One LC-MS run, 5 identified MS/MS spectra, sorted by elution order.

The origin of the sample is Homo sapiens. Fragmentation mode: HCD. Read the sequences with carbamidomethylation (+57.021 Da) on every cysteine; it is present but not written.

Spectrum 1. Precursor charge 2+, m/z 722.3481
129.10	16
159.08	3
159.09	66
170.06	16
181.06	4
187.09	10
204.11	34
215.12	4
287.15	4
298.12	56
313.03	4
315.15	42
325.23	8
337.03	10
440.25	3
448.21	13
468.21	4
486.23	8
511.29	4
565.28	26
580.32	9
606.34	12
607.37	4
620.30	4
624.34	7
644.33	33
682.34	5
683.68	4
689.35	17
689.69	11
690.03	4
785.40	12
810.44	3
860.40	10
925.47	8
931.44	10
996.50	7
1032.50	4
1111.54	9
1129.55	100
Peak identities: 1129.55 = y11, 159.09 = imm(W), 298.12 = b2-NH3, 315.15 = b2, 644.33 = y6, 565.28 = y11++, 448.21 = y4, 931.44 = y9, 860.40 = y8, 1111.54 = y11-H2O, 325.23 = internal-PVK, 287.15 = a2, 620.30 = b11++, 1032.50 = y10, 511.29 = internal-PVKDA, 440.25 = internal-PVKD
Possible sequences: {"WQPTASEPVKDAD": "99%"}
Mass error: +9.6 ppm

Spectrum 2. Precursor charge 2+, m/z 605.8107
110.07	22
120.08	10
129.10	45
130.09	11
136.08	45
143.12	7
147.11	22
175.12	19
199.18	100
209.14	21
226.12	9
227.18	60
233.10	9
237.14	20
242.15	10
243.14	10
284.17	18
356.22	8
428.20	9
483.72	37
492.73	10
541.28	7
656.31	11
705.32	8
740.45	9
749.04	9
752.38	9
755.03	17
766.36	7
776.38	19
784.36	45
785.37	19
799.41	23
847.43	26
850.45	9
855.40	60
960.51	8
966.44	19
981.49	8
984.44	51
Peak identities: 199.18 = a2, 227.18 = b2, 855.40 = y8, 984.44 = y9, 129.10 = y1-H2O, 784.36 = y7, 483.72 = y9-H2O++, 110.07 = imm(H), 147.11 = y1, 966.44 = y9-H2O, 284.17 = y2, 130.09 = y1-NH3, 656.31 = y5, 243.14 = internal-LE, 492.73 = y9++, 428.20 = y8++, 356.22 = b3, 541.28 = y4, 766.36 = y7-H2O
Possible sequences: {"LLEAGADQEHK": "99%"}
Mass error: +6.5 ppm

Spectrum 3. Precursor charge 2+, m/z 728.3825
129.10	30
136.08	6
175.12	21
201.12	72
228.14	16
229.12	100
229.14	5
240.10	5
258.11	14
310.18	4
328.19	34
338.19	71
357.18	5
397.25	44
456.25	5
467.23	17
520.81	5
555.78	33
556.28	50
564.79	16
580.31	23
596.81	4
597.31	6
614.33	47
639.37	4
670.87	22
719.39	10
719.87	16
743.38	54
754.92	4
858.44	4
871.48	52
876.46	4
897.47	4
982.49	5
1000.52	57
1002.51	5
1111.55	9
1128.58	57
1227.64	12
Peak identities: 229.12 = b2, 201.12 = a2, 338.19 = y2, 1128.58 = y8, 1000.52 = y7, 743.38 = y5, 871.48 = y6, 556.28 = y8-NH3++, 614.33 = y9++, 328.19 = b3, 555.78 = y8-H2O++, 580.31 = y4, 670.87 = y10++, 175.12 = y1, 467.23 = y3, 228.14 = internal-VQ, 564.79 = y8++, 719.87 = precursor-NH3++, 258.11 = internal-QE, 1227.64 = y9, 719.39 = precursor-H2O++, 1111.55 = y8-NH3, 136.08 = imm(Y), 240.10 = internal-QE-H2O, 357.18 = internal-VQE, 456.25 = b4, 858.44 = b7-H2O, 876.46 = b7, 310.18 = b3-H2O
Possible sequences: {"DLVQEKYLEYR": "99%"}
Mass error: +6.8 ppm

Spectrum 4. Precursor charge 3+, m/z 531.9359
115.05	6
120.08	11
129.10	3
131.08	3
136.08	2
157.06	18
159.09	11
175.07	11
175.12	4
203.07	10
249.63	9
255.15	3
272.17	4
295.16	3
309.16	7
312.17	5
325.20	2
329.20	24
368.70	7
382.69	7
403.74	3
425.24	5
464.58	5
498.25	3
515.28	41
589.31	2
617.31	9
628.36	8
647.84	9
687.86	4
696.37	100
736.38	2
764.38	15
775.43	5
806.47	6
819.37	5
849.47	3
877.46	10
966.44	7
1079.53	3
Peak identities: 696.37 = y11++, 515.28 = y4, 329.20 = y3, 764.38 = internal-PARYEF, 175.07 = a2, 120.08 = imm(F), 159.09 = imm(W), 203.07 = b2, 249.63 = y4-NH3++, 647.84 = y10++, 617.31 = internal-PARYE, 628.36 = y5, 966.44 = b8, 819.37 = b7, 464.58 = y11+++, 775.43 = y6, 312.17 = y3-NH3, 687.86 = y11-NH3++, 175.12 = y1, 272.17 = y2, 498.25 = y4-NH3, 255.15 = y2-NH3, 1079.53 = b9, 325.20 = internal-PAR, 136.08 = imm(Y)
Possible sequences: {"SN(deam)PARYEFLWGPR": "99%"}
Mass error: +7.7 ppm

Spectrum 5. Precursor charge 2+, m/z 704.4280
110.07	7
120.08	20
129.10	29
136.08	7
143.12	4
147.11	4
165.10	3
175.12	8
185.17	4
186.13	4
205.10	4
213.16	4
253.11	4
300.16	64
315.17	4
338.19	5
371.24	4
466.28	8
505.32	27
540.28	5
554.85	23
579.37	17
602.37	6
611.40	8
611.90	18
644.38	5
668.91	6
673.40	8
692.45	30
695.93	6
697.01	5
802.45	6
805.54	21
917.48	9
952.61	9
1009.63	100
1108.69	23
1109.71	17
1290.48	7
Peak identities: 1009.63 = y8, 300.16 = b3, 692.45 = y5, 505.32 = y8++, 1108.69 = y9, 554.85 = y9++, 805.54 = y6, 120.08 = imm(F), 579.37 = y4, 952.61 = y7, 175.12 = y1, 611.40 = y10++, 466.28 = y3, 136.08 = imm(Y), 668.91 = y11++, 338.19 = y2, 185.17 = internal-LV-CO, 213.16 = internal-LV
Possible sequences: {"ADLVGFLLLKYR": "99%"}
Mass error: +9.1 ppm